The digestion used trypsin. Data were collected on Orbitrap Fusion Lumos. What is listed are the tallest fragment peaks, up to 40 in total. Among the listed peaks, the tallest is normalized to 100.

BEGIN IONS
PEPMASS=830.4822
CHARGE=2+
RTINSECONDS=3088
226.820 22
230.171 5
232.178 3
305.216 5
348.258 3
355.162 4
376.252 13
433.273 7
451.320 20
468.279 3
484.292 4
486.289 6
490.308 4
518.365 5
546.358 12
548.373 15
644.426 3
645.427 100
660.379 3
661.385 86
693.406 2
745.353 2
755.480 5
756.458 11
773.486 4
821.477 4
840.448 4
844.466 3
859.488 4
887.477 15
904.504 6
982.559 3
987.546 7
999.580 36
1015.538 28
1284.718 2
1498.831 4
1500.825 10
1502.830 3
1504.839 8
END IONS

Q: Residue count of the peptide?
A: The peptide is 10 residues long.

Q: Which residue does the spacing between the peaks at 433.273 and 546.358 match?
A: The gap amounts to 113.085; the matching residue is leucine or isoleucine (L/I) at residue mass 113.084.

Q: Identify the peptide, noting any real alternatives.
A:
1. (tmtpro)-AGLDPEQPPK(tmtpro) [0.99]

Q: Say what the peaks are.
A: 451.320 [y1], 548.373 [y2], 645.427 [y3], 773.486 [y4], 999.580 [y6], 1284.718 [y9], 376.252 [b1], 433.273 [b2], 546.358 [b3], 661.385 [b4], 887.477 [b6], 1015.538 [b7], 756.458 [y4-NH3], 982.559 [y6-NH3], 348.258 [a1], 518.365 [a3], 859.488 [a6], 987.546 [a7], 821.477 [precursor-H2O²⁺], 355.162 [internal-PEQ], 305.216 [tag ion]

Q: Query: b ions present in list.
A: b1, b2, b3, b4, b6 and b7.